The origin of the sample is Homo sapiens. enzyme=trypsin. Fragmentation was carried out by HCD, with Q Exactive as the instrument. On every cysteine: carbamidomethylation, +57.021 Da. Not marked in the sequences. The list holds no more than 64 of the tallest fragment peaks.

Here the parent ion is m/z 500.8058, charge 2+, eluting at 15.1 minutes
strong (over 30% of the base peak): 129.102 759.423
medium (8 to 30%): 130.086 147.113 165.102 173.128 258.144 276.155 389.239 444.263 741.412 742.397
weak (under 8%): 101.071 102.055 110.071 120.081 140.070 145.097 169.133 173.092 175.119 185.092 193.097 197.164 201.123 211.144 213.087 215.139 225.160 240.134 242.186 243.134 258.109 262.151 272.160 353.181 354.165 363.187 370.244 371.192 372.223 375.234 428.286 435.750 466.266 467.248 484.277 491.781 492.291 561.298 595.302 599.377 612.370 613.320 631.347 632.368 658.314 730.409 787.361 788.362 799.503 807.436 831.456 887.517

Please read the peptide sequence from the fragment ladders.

A neutral mass of 999.597 Da follows from the precursor at m/z 500.8058 with charge 2+.

y series, read from the C-terminus, beginning at water plus a proton (19.018):
y1 147.113: +128.095 = K
y2 276.155: +129.042 = E
y3 389.239: +113.084 = L/I
y ion 759.423: +370.184 = a gap of unknown composition
y ion 887.517: +128.094 = K
From the last y ion to the whole peptide (MH+): 113.09 = L/I

b series, N-terminal residue first, counted from a proton (1.007):
b2 242.186: +241.179 = possibly K + L/I
b3 370.244: +128.058 = Q
b5 612.370: +242.126 = possibly E + L/I, or K + N
Mass difference, last b ion to MH+ minus H2O: 370.22 = a gap of unknown composition

These steps get as far as LKQ<gap 242.126>LEK, leaving the gaps open. Each L may be isoleucine.

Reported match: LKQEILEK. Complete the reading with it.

- EI: calculated 242.127, observed 242.126
The whole peptide comes to 999.596 Da, against 999.597 measured.

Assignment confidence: 99%
Peak identities: 147.113 is y_1 +K | 276.155 is y_2 +E | 389.239 is y_3 +L | 759.423 is y_6 +QEI | 887.517 is y_7 +K | 444.263 is y_7^2+ | 242.186 is b_2 +LK | 370.244 is b_3 +Q | 612.370 is b_5 +EI | 129.102 is y_1-18 | 130.086 is y_1-17 | 258.144 is y_2-18 | 741.412 is y_6-18 | 742.397 is y_6-17 | 435.750 is y_7-17^2+ | 225.160 is b_2-17 | 492.291 is p-17^2+ | 353.181 is internal QEI-18 | 371.192 is internal QEI | 484.277 is internal QEIL | 101.071 is Imm-Q | 102.055 is Imm-E